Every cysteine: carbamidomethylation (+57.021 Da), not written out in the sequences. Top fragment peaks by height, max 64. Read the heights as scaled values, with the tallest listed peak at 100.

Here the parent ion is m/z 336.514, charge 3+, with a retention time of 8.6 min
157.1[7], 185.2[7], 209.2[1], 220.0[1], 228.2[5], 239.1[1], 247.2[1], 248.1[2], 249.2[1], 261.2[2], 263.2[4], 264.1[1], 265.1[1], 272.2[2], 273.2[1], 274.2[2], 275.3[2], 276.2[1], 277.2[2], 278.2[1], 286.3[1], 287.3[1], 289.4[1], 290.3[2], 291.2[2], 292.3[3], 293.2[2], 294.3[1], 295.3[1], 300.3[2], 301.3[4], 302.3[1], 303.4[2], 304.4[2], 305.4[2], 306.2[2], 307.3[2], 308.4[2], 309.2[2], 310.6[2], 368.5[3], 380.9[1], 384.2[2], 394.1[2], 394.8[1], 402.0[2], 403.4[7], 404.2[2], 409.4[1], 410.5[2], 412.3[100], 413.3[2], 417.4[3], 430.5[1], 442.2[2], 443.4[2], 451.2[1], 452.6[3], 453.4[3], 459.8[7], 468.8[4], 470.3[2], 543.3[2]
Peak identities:
ion	m/z
y8^2	468.8
a2	157.1
y7^2 or b8^2	412.3
Candidates:
* ALSSQHQAR[Label:13C(6)15N(4)] | 99%
Mods: a heavy SILAC label on R9
Share of listed intensity explained: 47%
Source protein: Endoplasmic reticulum chaperone BiP (HSPA5, P11021)
Protein positions: 298-306
Species: Homo sapiens
Order taken from the database: L2-R9

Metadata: Organism(s): Homo sapiens. Recorded for this sample: strain: RPE-1; material: cell lysate; extract: GFP nanotrap immunoprecipitation; silac channels: GFP (light), GFP-SNX3 (medium), GFP-SNX12 (heavy). The proteins were cleaved with trypsin. The fragmentation method was CID, and the measurements were made on LTQ Orbitrap Velos. Fragment masses are of low resolution, good to about 0.5 m/z.